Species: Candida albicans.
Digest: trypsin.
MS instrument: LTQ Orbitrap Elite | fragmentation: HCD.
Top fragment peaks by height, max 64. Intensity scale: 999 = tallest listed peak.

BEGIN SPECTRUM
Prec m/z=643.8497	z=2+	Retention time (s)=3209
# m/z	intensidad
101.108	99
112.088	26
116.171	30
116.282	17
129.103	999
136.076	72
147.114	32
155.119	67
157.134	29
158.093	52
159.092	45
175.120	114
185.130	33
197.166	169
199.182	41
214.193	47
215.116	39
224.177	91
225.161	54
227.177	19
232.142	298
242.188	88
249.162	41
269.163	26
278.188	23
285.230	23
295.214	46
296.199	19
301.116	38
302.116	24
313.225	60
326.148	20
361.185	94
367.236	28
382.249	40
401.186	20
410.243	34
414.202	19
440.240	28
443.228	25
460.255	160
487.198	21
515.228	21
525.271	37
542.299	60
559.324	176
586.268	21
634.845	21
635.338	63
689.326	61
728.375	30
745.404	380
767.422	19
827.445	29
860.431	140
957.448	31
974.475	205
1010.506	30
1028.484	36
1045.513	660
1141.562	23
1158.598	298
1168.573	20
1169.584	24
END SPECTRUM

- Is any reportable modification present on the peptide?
  Modifications to report: none.

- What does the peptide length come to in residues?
  11 amino acid residues.

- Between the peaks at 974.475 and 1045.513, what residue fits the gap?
  It works out to 71.038, which fits alanine (A) (residue mass 71.037).

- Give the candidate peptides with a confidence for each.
  KLANDWVVEGR
Match confidence: 99%

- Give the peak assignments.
  a1: 101.108
immonium R-NH3: 112.088
LA-CO internal: 157.134
y1-NH3: 158.093
immonium W: 159.092
y1: 175.120
LA internal: 185.130
a2: 214.193
y2-NH3: 215.116
b2-H2O: 224.177
b2-NH3: 225.161
y2: 232.142
b2: 242.188
a3: 285.230
b3-H2O: 295.214
b3-NH3: 296.199
AND internal: 301.116
DW internal: 302.116
b3: 313.225
y3: 361.185
DWV internal: 401.186
b4-NH3: 410.243
LAND internal: 414.202
y4-NH3: 443.228
y4: 460.255
ANDW internal: 487.198
NDWV internal: 515.228
b5-NH3: 525.271
b5: 542.299
y5: 559.324
precursor-H2O²⁺: 634.845
precursor-NH3²⁺: 635.338
b6: 728.375
y6: 745.404
b7: 827.445
y7: 860.431
y8-NH3: 957.448
y8: 974.475
y9-NH3: 1028.484
y9: 1045.513
y10-NH3: 1141.562
y10: 1158.598